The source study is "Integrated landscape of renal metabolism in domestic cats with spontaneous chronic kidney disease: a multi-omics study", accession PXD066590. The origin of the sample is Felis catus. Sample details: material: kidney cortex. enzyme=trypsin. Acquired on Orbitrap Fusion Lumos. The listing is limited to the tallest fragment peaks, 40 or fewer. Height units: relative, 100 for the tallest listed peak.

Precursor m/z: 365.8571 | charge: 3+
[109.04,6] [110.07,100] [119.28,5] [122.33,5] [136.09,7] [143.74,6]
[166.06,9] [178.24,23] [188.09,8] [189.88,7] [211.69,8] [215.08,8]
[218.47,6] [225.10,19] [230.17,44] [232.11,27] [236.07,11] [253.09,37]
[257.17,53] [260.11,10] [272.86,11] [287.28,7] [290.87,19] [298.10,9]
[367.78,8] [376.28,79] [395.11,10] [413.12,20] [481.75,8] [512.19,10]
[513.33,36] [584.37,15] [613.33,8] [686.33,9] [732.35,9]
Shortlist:
#1 DHC[+57.0215]VAHK[+229.1629]: almost certain, 98%
Mods: carbamidomethylation on C3 and a TMT 6/10/11-plex tag on K7
Monoisotopic mass: 1094.5494 Da
Precursor mass error: +0.1 ppm
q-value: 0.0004
Taxon: Felis catus
Measured neutral mass: 1094.549 Da
Order not fixed by the main ion series: D1-H2
Annotated peaks:
[109.04,6] [none] [110.07,100] [immonium H] [119.28,5] [none] [122.33,5] [none] [136.09,7] [none] [143.74,6] [none]
[166.06,9] [none] [178.24,23] [none] [188.09,8] [none] [189.88,7] [none] [211.69,8] [none] [215.08,8] [none]
[218.47,6] [none] [225.10,19] [a2] [230.17,44] [tag ion] [232.11,27] [C[+57.0215]V-CO internal] [236.07,11] [none] [253.09,37] [b2]
[257.17,53] [y2 2+] [260.11,10] [C[+57.0215]V internal] [272.86,11] [none] [287.28,7] [none] [290.87,19] [none] [298.10,9] [HC[+57.0215] internal]
[367.78,8] [none] [376.28,79] [y1] [395.11,10] [b3-H2O] [413.12,20] [b3] [481.75,8] [none] [512.19,10] [b4]
[513.33,36] [y2] [584.37,15] [y3] [613.33,8] [none] [686.33,9] [none] [732.35,9] [none]